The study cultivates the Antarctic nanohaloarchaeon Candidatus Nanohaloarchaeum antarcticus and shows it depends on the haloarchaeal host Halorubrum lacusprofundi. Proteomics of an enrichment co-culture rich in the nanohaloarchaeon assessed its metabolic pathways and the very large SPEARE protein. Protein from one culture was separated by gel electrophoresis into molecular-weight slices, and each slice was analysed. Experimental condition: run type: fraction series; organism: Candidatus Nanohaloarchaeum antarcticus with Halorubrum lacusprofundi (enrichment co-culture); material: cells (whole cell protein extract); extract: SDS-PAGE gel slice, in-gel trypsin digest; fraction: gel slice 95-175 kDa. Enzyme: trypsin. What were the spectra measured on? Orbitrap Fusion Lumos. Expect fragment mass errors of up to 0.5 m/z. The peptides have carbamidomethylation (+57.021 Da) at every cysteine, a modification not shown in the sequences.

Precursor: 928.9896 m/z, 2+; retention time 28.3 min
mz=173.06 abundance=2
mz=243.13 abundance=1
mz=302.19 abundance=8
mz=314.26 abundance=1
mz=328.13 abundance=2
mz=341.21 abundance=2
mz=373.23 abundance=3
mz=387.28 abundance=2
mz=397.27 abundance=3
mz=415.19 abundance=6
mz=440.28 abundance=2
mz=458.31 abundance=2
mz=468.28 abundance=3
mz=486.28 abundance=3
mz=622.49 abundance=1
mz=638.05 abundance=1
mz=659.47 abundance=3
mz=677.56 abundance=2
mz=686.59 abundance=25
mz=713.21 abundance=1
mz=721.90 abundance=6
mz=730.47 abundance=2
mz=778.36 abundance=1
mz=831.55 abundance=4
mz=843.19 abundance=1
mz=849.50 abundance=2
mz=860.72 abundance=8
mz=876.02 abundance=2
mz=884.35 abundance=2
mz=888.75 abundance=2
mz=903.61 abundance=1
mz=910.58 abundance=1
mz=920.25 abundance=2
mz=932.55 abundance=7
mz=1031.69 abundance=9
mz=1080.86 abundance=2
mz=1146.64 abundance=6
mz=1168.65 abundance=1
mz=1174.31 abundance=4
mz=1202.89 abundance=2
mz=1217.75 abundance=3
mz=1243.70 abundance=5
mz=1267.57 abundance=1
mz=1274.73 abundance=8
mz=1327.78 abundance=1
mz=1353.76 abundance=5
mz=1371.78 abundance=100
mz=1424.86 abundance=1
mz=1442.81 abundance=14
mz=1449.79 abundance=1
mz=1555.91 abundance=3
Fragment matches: 659.47 is y6, 730.47 is y7 +A, 831.55 is y8 +T, 932.55 is y9 +T, 1031.69 is y10 +V, 1146.64 is y11 +D, 1217.75 is y12 +A, 1274.73 is y13 +G, 1371.78 is y14 +P, 686.59 is y14++, 1442.81 is y15 +A, 721.90 is y15++, 1555.91 is y16 +L, 173.06 is b2 +TA, 302.19 is b3 +E, 415.19 is b4 +L, 486.28 is b5 +A, 1353.76 is y14-H2O, 677.56 is y14-H2O++, 397.27 is b4-H2O, 468.28 is b5-H2O, 920.25 is precursor-H2O++
Proposed peptides:
- TAELAPGADVTTAGLREGK - 99%
Modifications: none; Error: +0.4 ppm; Intensity explained: 80%; Bond coverage: 12 of 18; Observed mass: 1855.965 Da